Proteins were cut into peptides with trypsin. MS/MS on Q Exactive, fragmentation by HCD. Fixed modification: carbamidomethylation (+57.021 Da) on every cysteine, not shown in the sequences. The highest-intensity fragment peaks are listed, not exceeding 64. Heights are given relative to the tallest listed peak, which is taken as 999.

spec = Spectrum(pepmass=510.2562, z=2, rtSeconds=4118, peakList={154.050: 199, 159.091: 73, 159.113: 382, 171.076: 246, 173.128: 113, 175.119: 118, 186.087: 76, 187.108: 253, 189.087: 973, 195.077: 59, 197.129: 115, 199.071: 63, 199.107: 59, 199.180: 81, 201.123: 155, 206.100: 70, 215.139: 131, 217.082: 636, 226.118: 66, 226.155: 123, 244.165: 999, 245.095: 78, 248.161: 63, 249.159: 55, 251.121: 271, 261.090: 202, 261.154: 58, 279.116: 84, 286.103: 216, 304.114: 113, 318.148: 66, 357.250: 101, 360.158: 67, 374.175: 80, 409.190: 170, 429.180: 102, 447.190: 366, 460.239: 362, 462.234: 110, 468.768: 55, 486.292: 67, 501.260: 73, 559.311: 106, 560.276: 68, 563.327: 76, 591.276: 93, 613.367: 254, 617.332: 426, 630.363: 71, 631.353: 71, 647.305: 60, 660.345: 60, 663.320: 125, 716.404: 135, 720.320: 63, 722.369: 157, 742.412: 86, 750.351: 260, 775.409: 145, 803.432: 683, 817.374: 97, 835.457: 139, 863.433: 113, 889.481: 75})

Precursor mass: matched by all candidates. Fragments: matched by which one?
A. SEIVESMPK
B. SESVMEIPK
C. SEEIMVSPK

B, that is, SESVMEIPK.

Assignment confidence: 99%
Peaks accounted for: 244.165 -> y2, 357.250 -> y3, 486.292 -> y4, 617.332 -> y5, 716.404 -> y6, 803.432 -> y7, 217.082 -> b2, 304.114 -> b3, 226.155 -> y2-18, 199.071 -> b2-18, 286.103 -> b3-18, 189.087 -> a2, 159.113 -> internal-SV-28, 187.108 -> internal-SV, 261.090 -> internal-ME, 318.148 -> internal-SVM, 360.158 -> internal-VME, 374.175 -> internal-MEI, 447.190 -> internal-ESVM